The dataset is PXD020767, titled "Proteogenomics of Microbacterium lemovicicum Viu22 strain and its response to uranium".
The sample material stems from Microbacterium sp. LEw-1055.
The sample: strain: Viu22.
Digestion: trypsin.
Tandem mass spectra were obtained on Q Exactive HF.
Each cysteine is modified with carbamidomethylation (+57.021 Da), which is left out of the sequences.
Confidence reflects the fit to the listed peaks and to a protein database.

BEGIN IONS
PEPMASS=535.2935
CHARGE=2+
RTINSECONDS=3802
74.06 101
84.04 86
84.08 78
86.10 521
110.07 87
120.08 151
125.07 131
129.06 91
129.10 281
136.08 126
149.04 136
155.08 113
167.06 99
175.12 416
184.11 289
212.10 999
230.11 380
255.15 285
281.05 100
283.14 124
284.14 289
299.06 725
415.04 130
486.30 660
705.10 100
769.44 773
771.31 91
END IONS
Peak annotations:
175.12 y1 +R
486.30 y4 +PTL
769.44 y6 +PW
129.06 b2 +AG
230.11 b3 +T
212.10 b3-H2O
283.14 b4-H2O
284.14 internal PW
74.06 T immonium
86.10 L/I immonium
Ranked matches:
1) AGTAPWPTLR (prob. 99%)
Mass error: +0.8 ppm | Bond coverage: 5 of 9